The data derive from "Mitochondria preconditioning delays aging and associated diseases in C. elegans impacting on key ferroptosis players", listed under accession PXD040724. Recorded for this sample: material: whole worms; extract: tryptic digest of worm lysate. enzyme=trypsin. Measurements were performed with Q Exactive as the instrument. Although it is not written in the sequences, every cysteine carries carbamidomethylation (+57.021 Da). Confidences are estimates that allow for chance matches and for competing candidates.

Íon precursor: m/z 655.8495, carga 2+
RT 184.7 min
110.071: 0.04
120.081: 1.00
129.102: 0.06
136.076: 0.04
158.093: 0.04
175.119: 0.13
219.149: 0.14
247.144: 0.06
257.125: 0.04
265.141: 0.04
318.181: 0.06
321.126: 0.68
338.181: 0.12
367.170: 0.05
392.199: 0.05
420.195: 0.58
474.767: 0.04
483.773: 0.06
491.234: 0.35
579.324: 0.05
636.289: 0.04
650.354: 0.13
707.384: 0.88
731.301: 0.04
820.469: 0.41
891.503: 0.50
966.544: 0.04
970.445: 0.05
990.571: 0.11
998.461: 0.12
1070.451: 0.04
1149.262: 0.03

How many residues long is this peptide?
11 residues in total.

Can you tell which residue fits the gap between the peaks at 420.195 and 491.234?
The spacing of 71.039 matches alanine (A), whose residue mass is 71.037.

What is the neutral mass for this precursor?
1309.684 Da, where the mass equals 2 times (m/z − 1.00728).

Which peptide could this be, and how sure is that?
[Acetyl]-MFVALGAQIYR (prob. 0.99)

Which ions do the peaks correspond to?
imm F (120.08), y6 (707.38), b2 (321.13), b3 (420.20), y8 (891.50), y7 (820.47), b4 (491.23), FV-CO internal (219.15), y1 (175.12), y2 (338.18), y9 (990.57), FVA internal (318.18), FV internal (247.14), a3 (392.20), y4 (579.32), imm Y (136.08), y1-NH3 (158.09), GAQ internal (257.13)